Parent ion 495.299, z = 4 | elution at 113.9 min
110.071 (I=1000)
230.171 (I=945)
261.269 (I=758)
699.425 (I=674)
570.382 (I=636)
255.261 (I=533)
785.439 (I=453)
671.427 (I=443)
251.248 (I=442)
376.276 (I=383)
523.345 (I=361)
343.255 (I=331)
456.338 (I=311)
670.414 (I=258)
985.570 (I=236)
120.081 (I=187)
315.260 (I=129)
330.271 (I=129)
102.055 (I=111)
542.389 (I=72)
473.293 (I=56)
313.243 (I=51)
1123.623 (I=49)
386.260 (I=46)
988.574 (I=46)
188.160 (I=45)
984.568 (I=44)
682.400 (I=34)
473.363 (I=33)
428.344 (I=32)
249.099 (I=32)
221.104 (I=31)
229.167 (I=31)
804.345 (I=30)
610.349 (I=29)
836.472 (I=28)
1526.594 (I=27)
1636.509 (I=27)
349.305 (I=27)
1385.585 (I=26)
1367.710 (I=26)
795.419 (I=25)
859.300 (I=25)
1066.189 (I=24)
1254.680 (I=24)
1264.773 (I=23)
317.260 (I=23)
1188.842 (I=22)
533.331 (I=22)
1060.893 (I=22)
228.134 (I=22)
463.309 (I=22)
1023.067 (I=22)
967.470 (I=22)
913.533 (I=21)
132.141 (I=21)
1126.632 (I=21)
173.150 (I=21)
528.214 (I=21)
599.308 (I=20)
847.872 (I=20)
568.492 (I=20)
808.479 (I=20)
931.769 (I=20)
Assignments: y1 = 376.276 | y2 = 523.345 | y3 = 670.414 | y4 = 785.439 | b1 = 343.255 | b2 = 456.338 | b3 = 570.382 | b4 = 699.425 | b4-NH3 = 682.400 | a1 = 315.260 | a2 = 428.344 | a3 = 542.389 | a4 = 671.427 | int. LN = 228.134 | int. K(+229.16)D = 473.293 | int. HK(+229.16)D = 610.349 | E immonium = 102.055 | H immonium = 110.071 | F immonium = 120.081 | cleaved tag = 230.171
Peptide: (+229.16)-LLNEHK(+229.16)DFFK(+229.16)
How sure: 99%
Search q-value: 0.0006 | Order taken from the database: H5-K6

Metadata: Species of origin: Mytilus galloprovincialis. Conditions of this sample: run type: fraction series; material: gills; mixed conditions: control, solvent control (acetone) and TDCPP 10 µg/L at 7 and 28 days; extract: high pH reversed-phase peptide fraction; fraction: fraction 7. Proteins were cut into peptides with trypsin. Data acquired on LTQ Orbitrap Elite.